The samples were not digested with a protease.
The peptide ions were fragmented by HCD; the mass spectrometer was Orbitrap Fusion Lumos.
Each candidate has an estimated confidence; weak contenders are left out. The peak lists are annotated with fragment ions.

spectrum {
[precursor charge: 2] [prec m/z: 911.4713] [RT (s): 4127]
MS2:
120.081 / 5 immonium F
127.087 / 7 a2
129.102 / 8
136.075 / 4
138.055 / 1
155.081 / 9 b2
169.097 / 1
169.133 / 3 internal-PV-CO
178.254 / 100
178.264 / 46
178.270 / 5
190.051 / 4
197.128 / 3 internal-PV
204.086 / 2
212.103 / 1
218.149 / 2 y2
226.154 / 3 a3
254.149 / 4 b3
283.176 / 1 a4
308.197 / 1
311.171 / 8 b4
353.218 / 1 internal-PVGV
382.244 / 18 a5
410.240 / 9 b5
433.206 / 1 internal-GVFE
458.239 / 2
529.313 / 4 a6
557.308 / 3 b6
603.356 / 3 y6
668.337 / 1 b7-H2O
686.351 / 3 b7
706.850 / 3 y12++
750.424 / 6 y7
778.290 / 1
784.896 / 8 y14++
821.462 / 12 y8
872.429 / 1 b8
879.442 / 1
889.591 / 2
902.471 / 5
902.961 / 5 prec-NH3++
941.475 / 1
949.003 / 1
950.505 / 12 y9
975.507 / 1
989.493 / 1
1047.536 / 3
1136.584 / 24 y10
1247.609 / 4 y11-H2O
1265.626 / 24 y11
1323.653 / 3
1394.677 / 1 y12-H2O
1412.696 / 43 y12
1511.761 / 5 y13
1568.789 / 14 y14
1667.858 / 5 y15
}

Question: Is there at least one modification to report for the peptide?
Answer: No, none.

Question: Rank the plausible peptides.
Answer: GPVGVFEWEAFARGTKA (prob. 0.99)

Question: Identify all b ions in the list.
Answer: b2, b3, b4, b5, b6, b7 and b8.